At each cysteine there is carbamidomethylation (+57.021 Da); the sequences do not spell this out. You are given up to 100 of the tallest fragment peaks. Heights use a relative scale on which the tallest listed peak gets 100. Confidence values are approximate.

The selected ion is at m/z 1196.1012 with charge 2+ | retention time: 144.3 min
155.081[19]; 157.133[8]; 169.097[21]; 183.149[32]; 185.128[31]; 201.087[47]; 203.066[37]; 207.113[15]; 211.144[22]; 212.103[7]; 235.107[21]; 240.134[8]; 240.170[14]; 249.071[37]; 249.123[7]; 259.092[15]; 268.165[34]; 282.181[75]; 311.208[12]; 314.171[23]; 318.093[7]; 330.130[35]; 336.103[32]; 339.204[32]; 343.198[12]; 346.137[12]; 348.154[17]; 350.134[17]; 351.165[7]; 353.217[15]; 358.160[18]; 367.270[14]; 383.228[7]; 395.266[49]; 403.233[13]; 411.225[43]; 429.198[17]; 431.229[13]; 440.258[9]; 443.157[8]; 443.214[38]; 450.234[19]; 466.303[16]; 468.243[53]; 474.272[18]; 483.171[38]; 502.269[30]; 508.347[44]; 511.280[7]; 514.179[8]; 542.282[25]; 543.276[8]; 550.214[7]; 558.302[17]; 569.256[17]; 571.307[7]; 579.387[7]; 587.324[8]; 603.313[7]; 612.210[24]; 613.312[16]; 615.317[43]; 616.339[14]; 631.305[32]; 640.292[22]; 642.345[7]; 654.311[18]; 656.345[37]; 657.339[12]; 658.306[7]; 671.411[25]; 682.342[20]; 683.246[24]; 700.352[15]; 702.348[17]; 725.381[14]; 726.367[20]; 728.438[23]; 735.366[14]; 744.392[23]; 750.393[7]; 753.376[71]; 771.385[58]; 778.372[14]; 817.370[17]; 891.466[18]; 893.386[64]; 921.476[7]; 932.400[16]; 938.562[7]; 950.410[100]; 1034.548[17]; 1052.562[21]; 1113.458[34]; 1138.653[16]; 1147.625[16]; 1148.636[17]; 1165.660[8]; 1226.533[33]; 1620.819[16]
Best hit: LAEEVGTAPALILYGPLAEFSDD, probability 0.99
PTMs: none | Molecular formula: C109H167N23O37 | Calculated monoisotopic mass: 2390.1893 Da | Precursor error: -0.6 ppm | Backbone bonds with an ion: 14 of 22 | Protein: uroporphyrinogen-III C-methyltransferase (cobA-2, Q5LPH5) | Precursor neutral mass: 2390.188 Da
Assigned peaks:
- 157.133: a2
- 185.128: b2
- 240.134: internal APA
- 249.071: y2
- 268.165: internal GPL
- 282.181: internal PAL
- 314.171: b3
- 318.093: y3-H2O
- 330.130: internal AEE
- 336.103: y3
- 339.204: internal GPLA
- 348.154: internal AEF
- 350.134: internal FSD
- 353.217: internal APAL
- 358.160: internal EEV
- 395.266: internal PALI
- 411.225: internal PLAE
- 429.198: internal AEEV
- 431.229: internal LYGP
- 443.214: b4
- 483.171: y4
- 508.347: internal PALIL
- 542.282: b5
- 612.210: y5
- 671.411: internal PALILY
- 682.342: b7-H2O
- 683.246: y6
- 700.352: b7
- 753.376: b8-H2O
- 771.385: b8
- 893.386: y8
- 921.476: b10-H2O
- 932.400: y9-H2O
- 950.410: y9
- 1034.548: b11-H2O
- 1052.562: b11
- 1147.625: b12-H2O
- 1148.636: b12-H2O iso1
- 1620.819: y15

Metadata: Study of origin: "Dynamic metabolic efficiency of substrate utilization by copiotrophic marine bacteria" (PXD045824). Species in the dataset: Alteromonas macleodii and Ruegeria pomeroyi DSS-3. The sample: strain: DSS-3; material: cells; medium: acetate. Proteins were cut into peptides with trypsin. Instrument for these spectra: Orbitrap Fusion.